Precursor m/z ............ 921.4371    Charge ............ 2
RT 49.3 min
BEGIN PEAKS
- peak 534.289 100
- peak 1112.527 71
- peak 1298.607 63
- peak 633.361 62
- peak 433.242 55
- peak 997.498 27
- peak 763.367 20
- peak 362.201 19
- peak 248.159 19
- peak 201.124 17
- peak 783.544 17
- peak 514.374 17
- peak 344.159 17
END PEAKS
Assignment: LSTNQWDSNYVTANTK, very high, 99%
Modifications: none
Chemical formula: C79H120N22O29
Matched intensity: 89%
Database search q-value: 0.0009
Observed mass: 1840.860 Da
Annotation: 534.289 [y5] | 1112.527 [y10] | 1298.607 [y11] | 633.361 [y6] | 433.242 [y4] | 997.498 [y9] | 362.201 [y3] | 248.159 [y2] | 201.124 [b2] | 344.159 [int. TNQ]

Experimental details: The proteins packaged in purified particles of medusavirus, a large DNA virus from hot spring water that infects Acanthamoeba, were identified. A single shotgun proteomics run of the purified virions was acquired. Recorded for this sample: organism: Medusavirus; material: purified virus particles; extract: whole virion proteins, tryptic digest; genome: AP018495. Proteolytic enzyme: trypsin. Instrument = Q Exactive Plus.